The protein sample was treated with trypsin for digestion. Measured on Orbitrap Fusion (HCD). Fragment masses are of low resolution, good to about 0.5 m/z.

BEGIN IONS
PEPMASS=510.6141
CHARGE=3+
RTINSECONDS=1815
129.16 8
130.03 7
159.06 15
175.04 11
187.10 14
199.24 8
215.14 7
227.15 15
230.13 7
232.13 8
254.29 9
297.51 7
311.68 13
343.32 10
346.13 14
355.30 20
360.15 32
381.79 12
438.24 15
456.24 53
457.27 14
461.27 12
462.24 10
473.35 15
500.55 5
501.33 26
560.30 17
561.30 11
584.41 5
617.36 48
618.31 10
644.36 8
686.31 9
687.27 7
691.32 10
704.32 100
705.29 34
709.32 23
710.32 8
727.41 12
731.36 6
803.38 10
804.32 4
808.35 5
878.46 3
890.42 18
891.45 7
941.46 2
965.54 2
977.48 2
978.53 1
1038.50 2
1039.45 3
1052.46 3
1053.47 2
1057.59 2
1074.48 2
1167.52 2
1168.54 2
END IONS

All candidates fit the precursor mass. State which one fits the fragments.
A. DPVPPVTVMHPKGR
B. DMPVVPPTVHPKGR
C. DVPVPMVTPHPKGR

Choice C, DVPVPMVTPHPKGR. The b and y ions that match come to 7 for A, 6 for B and 11 for C.

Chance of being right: 0.99
Marked peaks: 175.04 y1, 187.10 a2, 232.13 y2, 297.51 y5(2+), 346.13 y6(2+), 360.15 y3, 560.30 y10(2+), 691.32 y6